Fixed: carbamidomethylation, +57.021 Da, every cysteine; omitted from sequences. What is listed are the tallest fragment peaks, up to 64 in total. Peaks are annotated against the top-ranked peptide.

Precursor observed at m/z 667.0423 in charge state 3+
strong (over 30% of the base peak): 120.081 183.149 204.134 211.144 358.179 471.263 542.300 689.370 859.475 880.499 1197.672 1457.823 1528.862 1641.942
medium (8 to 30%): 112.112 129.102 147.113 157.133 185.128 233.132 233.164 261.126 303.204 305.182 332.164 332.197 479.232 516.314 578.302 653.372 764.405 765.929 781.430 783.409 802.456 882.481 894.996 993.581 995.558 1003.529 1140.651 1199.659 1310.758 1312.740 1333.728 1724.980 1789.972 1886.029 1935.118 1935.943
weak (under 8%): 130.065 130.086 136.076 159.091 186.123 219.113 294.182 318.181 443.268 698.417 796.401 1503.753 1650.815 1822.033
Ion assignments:
  147.113 y_1+ +K
  204.134 y_2+ +G
  303.204 y_3+ +V
  516.314 y_5+ +NV
  653.372 y_6+ +H
  781.430 y_7+ +Q
  880.499 y_8+ +V
  993.581 y_9+ +I
  1140.651 y_10+ +F
  1197.672 y_11+ +G
  1310.758 y_12+ +L
  1457.823 y_13+ +F
  1528.862 y_14+ +A
  1641.942 y_15+ +L
  894.996 y_16++ +M[Oxidation]
  211.144 b_2+ +[Delta:H(2)C(2)]-LA
  358.179 b_3+ +M[Oxidation]
  471.263 b_4+ +L
  542.300 b_5+ +A
  689.370 b_6+ +F
  802.456 b_7+ +L
  859.475 b_8+ +G
  129.102 y_1-H2O+
  130.086 y_1-NH3+
  186.123 y_2-H2O+
  764.405 y_7-NH3+
  1724.980 y_16-CH4SO+
  294.182 b_3-CH4SO+
  112.112 a_1+
  183.149 a_2+
  443.268 a_4+
  157.133 LA-CO internal
  185.128 LA internal
  219.113 AF internal
  233.132 M[Oxidation]L-CO internal
  261.126 M[Oxidation]L internal
  318.181 FLG internal
  332.164 AM[Oxidation]L internal
  332.197 LAF internal
  479.232 M[Oxidation]LAF internal
  120.081 imm. F
Peptide matches:
#1 [Delta:H(2)C(2)]-LAM[Oxidation]LAFLGFIVQHNVVGK, probability 90%
PTMs: an acetaldehyde adduct on the N-terminus and oxidation on M3 | Monoisotopic mass: 1998.1125 Da | Order not shown by the fragments: L1-A2, N14-V15

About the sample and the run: Origin (species): Nicotiana benthamiana. The study isolates plant Cajal bodies from Nicotiana benthamiana leaves by fluorescence-activated nuclei and particle sorting of coilin-GFP-labelled particles and profiles them by label-free proteomics against nuclear input and negative-control samples. TurboID proximity labelling with Cajal body proteins as baits, against free TurboID, complements the isolated proteome. The deposited runs are search-engine peak list partitions, each pooling spectra from all samples of one experiment. Recorded for this sample: material: leaf nuclear fractions and isolated Cajal bodies; extract: fluorescence-activated sorted nuclei and particles, crosslink reversed; method: label-free, Orbitrap Exploris 480, top20 HCD; pooled peak list. Protease: trypsin. Fragments with a clear isotope pattern were recalculated as singly charged ions.